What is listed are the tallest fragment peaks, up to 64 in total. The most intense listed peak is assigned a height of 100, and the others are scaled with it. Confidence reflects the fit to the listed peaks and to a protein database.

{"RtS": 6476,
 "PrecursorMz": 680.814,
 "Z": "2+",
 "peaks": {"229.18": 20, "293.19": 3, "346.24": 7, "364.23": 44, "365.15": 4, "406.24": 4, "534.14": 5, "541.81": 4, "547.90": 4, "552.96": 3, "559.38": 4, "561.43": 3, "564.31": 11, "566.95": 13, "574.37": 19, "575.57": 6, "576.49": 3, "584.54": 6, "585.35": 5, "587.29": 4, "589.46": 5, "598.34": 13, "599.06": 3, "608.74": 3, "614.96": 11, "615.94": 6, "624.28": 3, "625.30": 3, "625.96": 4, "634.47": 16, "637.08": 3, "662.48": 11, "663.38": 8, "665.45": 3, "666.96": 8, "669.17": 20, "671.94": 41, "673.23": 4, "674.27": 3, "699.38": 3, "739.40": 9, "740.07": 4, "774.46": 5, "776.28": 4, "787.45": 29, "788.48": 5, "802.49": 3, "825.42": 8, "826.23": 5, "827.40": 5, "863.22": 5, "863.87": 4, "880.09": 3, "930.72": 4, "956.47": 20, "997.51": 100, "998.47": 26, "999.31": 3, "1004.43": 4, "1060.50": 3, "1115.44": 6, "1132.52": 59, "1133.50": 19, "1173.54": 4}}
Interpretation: SEMWQNDLQPL
How sure: very high, 99%
Chemical formula: C59H89N15O20S | Share of listed intensity explained: 26% | Bonds covered: 5 of 10 | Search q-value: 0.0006 | Residues whose order the peaks leave open: S1-W4, D7-L8, P10-L11
Annotation: y2 229.18 | b4 534.14 | b5 662.48 | prec-H2O(2+) 671.94 | y6 699.38 | b6 776.28 | y7 827.40 | b8 1004.43 | b9-NH3 1115.44 | b9 1132.52 | b9 13C 1133.50

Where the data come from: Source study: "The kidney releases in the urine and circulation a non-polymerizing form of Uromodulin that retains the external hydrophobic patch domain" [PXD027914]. Origin (species): Homo sapiens. Conditions of this sample: method: Orbitrap Fusion Lumos, chymotrypsin digest, CID. The proteins underwent chymotrypsin digestion. Acquired with CID fragmentation. Fragment tolerance: 0.5 m/z.